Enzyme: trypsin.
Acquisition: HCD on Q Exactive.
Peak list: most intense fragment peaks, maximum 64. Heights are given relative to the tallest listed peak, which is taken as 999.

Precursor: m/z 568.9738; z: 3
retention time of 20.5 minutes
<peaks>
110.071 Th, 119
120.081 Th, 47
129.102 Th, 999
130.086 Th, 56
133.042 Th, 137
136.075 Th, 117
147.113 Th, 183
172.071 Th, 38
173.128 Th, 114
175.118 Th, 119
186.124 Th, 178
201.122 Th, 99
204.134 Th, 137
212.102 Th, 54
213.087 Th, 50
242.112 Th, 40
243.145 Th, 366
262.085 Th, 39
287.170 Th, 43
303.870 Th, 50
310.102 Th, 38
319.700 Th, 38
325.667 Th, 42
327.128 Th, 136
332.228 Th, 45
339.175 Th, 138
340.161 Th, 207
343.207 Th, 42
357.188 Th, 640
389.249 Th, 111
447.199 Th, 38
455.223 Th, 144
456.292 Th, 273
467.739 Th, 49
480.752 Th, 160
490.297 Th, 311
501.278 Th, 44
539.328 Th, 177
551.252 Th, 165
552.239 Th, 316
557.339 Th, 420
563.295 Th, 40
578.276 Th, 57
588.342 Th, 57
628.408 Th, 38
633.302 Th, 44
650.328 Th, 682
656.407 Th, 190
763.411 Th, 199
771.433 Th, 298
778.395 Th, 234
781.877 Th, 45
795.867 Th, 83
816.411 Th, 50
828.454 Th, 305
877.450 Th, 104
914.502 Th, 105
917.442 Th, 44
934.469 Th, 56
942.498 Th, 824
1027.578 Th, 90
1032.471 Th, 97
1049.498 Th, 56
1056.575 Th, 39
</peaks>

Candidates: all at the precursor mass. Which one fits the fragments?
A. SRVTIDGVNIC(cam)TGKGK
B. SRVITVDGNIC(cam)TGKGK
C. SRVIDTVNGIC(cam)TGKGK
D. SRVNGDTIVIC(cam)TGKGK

The answer is B. Count of matched b and y ions: 13 for A, 19 for B, 14 for C and 10 for D.

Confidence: 0.99
Fragment ions: 147.113 = y1, 204.134 = y2, 332.228 = y3, 389.249 = y4, 490.297 = y5, 650.328 = y6, 325.667 = y6++, 763.411 = y7, 877.450 = y8, 934.469 = y9, 467.739 = y9++, 1049.498 = y10, 343.207 = b3, 456.292 = b4, 557.339 = b5, 656.407 = b6, 771.433 = b7, 828.454 = b8, 942.498 = b9, 129.102 = y1-H2O, 130.086 = y1-NH3, 186.124 = y2-H2O, 633.302 = y6-NH3, 917.442 = y9-NH3, 1032.471 = y10-NH3, 539.328 = b5-H2O, 319.700 = b6-H2O++, 628.408 = a6, 914.502 = a9, 563.295 = prec-NH3+++, 172.071 = GN internal, 173.128 = TV-CO internal, 201.122 = TV internal, 243.145 = GKG internal, 262.085 = C(cam)T internal, 287.170 = TGK internal, 447.199 = C(cam)TGK internal, 133.042 = imm. C(cam)